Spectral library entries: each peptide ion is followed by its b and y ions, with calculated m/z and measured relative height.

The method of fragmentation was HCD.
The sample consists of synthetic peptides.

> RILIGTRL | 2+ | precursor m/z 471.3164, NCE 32
132.10 = 0.310 y1; 270.19 = 0.110 b2; 288.20 = 0.090 y2; 383.28 = 0.260 b3
393.27 = 0.090 y7²⁺; 405.77 = 0.730 b7²⁺; 446.27 = 0.260 y4; 496.36 = 0.490 b4
553.38 = 0.320 b5; 559.36 = 0.500 y5; 654.43 = 0.360 b6; 672.44 = 1.000 y6
785.52 = 0.640 y7

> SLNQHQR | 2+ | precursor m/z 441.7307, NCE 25
175.12 = 0.210 y1; 201.12 = 0.400 b2; 303.18 = 0.300 y2; 315.17 = 0.040 b3
341.67 = 0.810 y5²⁺; 398.21 = 0.260 y6²⁺; 440.24 = 0.360 y3; 443.22 = 0.040 b4
568.30 = 0.280 y4; 580.28 = 0.100 b5; 682.34 = 1.000 y5; 708.34 = 0.030 b6

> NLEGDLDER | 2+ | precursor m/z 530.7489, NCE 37
175.12 = 0.240 y1; 228.13 = 0.190 b2; 304.16 = 1.000 y2; 357.18 = 0.070 b3
419.19 = 0.090 y3; 532.27 = 0.350 y4; 647.30 = 0.060 y5; 704.32 = 0.530 y6
833.36 = 0.640 y7; 946.45 = 0.020 y8

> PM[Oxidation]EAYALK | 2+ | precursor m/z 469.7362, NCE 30
147.11 = 1.000 y1; 245.10 = 0.620 b2; 260.20 = 0.380 y2; 331.23 = 0.200 y3
374.14 = 0.500 b3; 421.21 = 0.020 y7²⁺; 445.18 = 0.500 b4; 494.30 = 0.170 y4
565.33 = 0.270 y5; 608.24 = 0.410 b5; 679.28 = 0.670 b6; 694.38 = 0.880 y6
792.36 = 0.080 b7; 841.41 = 0.750 y7

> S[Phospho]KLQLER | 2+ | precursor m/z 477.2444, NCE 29
175.12 = 0.120 y1; 296.10 = 0.020 b2; 304.16 = 0.050 y2; 329.70 = 0.040 y5²⁺
393.75 = 0.060 y6²⁺; 417.25 = 0.150 y3; 545.30 = 1.000 y4; 658.39 = 0.880 y5

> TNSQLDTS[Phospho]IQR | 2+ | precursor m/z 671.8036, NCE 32
175.12 = 0.310 y1; 216.10 = 1.000 b2; 303.13 = 0.270 b3; 303.18 = 0.110 y2
416.26 = 0.090 y3; 431.19 = 0.130 b4; 544.27 = 0.160 b5; 799.33 = 0.410 y6
912.42 = 0.460 y7; 1127.51 = 0.220 y9